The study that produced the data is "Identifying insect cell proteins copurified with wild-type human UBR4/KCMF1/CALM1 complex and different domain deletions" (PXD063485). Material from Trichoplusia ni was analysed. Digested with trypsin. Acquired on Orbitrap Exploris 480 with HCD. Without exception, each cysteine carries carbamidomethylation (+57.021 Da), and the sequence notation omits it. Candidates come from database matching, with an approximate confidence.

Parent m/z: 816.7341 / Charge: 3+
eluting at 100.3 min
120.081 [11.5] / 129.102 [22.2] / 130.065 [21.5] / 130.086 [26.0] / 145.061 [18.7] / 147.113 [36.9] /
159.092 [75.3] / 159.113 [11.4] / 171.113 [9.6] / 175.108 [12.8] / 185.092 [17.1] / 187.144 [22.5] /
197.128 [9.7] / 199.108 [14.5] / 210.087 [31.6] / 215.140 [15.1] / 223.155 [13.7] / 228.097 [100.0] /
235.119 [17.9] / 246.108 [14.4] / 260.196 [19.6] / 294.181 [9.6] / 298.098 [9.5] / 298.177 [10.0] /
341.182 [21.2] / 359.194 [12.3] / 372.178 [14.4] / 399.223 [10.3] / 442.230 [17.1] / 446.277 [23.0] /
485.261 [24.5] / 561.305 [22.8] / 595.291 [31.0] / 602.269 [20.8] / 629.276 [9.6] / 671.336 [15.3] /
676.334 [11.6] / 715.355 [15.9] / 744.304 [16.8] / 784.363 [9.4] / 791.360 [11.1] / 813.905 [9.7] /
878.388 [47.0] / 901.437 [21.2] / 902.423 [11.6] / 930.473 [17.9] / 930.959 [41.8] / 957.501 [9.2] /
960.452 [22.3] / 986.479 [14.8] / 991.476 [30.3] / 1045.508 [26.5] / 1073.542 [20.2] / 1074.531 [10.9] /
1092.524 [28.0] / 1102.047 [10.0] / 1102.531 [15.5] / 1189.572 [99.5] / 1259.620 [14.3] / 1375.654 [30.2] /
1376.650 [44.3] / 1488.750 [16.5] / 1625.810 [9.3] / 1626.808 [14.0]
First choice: [Carbamyl]-TTLTEPHHIWPTLSDDDWIK - high
Elemental formula: C111H162N28O35; Bonds covered: 17 of 19; From protein: Pre-mRNA-processing-splicing factor 8 (LOC113502029, A0A7E5WFK0); Species: Trichoplusia ni; Measured neutral mass: 2447.180 Da; Residues whose order the peaks leave open: T4-E5, P6-H7
What each peak is:
129.102	y_1-H2O
130.086	y_1-NH3
145.061	b_1
147.113	y_1
159.092	imm W
171.113	int(PT-CO)
187.144	int(TL-CO)
197.128	int(TL-H2O)
199.108	int(PT)
215.140	int(TL)
228.097	b_2-H2O
235.119	int(PH)
246.108	b_2
260.196	y_2
341.182	b_3-H2O
359.194	b_3
372.178	int(PHH)
399.223	int(PTLS)
442.230	b_4-H2O
446.277	y_3
485.261	int(PHHI)
561.305	y_4
595.291	y_10(2+)
629.276	int(PTLSDD)
676.334	y_5
791.360	y_6
878.388	y_7
930.473	y_15(2+)
960.452	b_8
986.479	y_16-NH3(2+)
991.476	y_8
1045.508	y_17(2+)
1073.542	b_9
1092.524	y_9
1102.047	y_18(2+)
1189.572	y_10
1259.620	b_10
1375.654	y_11
1376.650	y_11+i
1488.750	y_12
1625.810	y_13
1626.808	y_13+i